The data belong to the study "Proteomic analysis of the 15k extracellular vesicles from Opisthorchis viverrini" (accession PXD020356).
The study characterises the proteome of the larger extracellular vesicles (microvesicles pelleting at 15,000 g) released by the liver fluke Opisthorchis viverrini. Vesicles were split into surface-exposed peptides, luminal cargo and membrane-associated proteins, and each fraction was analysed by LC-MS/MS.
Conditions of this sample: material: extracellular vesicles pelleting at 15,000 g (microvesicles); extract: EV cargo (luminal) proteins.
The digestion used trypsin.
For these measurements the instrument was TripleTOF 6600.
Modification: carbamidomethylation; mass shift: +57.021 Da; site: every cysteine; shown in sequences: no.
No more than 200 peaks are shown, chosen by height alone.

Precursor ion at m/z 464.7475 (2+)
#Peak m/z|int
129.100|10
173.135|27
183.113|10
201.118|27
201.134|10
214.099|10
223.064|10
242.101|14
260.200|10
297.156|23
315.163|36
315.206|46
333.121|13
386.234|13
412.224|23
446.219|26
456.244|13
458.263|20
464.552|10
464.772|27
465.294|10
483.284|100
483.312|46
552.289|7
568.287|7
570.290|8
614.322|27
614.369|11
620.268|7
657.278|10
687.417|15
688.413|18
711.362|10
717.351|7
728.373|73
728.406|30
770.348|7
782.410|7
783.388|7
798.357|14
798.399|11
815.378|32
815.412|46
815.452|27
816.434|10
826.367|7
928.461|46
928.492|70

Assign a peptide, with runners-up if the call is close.
LSNMPAPAK
Match probability: 99%

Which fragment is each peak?
315.206 y3; 386.234 y4; 483.284 y5; 614.322 y6; 728.373 y7; 815.412 y8; 201.118 b2; 315.163 b3; 711.362 b7; 129.100 y1-H2O; 183.113 b2-H2O; 297.156 b3-H2O; 456.244 p-NH3++; 333.121 int SNM

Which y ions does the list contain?
y3, y4, y5, y6, y7 and y8.

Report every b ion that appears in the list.
b2, b3 and b7.

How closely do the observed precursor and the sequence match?
The error is -4.7 ppm relative to the theoretical m/z of 464.7497.

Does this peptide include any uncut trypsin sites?
The peptide contains none.